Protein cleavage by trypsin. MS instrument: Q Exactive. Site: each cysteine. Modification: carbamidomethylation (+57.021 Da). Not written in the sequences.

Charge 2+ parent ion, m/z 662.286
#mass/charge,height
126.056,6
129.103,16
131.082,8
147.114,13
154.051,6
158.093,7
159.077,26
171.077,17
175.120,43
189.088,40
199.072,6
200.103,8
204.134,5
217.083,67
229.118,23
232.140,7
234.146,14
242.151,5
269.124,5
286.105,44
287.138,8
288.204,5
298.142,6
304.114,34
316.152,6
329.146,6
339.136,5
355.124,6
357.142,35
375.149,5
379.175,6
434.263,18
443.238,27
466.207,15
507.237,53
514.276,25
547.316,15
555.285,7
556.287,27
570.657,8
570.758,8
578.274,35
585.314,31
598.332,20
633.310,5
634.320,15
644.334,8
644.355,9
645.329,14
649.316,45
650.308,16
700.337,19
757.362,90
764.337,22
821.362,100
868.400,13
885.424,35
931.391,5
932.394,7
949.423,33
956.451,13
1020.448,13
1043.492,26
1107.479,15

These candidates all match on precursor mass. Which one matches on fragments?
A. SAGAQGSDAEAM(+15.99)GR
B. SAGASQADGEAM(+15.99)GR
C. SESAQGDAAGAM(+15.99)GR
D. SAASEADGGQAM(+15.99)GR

Answer: C

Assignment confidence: 0.99
Peak annotations:
y(9)	821.362
y(9)-64	757.362
b(2)	217.083
y(5)	507.237
y(7)	649.316
b(3)-18	286.105
y(1)	175.120
a(2)	189.088
y(10)-64	885.424
y(6)	578.274
b(4)-18	357.142
b(3)	304.114
y(10)	949.423
y(7)-64	585.314
y(5)-64	443.238
y(12)-64	1043.492
int(SA)	159.077
y(6)-64	514.276
y(8)	764.337
y(8)-64	700.337
y(10)-18^2+	466.207
y(12)	1107.479
y(11)	1020.448
y(11)-64	956.451
int(SAQ)	287.138
int(SA-28)	131.082
int(AQ)	200.103
y(10)-17	932.394
y(1)-17	158.093
y(2)	232.140
y(3)	379.175
b(2)-18	199.072
y(10)-18	931.391
int(SAQ-18)	269.124
b(4)	375.149